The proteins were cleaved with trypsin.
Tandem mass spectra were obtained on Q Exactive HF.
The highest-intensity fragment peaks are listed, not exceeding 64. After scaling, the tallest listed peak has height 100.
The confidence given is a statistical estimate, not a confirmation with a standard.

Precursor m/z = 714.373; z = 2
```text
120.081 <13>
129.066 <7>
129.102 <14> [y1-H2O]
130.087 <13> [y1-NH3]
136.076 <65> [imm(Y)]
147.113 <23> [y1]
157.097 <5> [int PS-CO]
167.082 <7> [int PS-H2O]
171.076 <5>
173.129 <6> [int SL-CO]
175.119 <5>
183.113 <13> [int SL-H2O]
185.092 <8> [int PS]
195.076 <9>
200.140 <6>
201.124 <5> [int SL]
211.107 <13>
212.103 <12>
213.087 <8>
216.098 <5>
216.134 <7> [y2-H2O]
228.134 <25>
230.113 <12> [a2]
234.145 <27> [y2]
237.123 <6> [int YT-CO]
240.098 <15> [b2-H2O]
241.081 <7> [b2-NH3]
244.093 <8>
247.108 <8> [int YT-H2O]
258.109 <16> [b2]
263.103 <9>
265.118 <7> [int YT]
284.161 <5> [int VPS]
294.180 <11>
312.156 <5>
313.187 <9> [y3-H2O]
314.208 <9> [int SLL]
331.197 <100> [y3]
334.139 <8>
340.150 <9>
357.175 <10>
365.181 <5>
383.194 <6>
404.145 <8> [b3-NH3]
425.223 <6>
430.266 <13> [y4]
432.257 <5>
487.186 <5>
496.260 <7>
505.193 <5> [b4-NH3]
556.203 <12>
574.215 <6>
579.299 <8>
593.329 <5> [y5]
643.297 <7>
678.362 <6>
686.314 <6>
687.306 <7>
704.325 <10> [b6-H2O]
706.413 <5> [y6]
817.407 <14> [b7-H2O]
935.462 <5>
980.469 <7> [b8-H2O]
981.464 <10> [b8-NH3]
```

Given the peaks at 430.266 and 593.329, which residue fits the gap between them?
Subtraction gives 163.063, which matches the residue mass of tyrosine (Y) (163.063).

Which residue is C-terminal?
K (lysine).

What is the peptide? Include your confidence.
QEYTSLLYVPSK
Chance of being right: 0.99
Probably co-isolated: LNEAEQVM[Oxidation]AMFK, charge 2, m/z 713.84; its peaks: 228.134 b2, 294.180 y2, 357.175 b3, 425.223 y3, 496.260 y4, 643.297 y5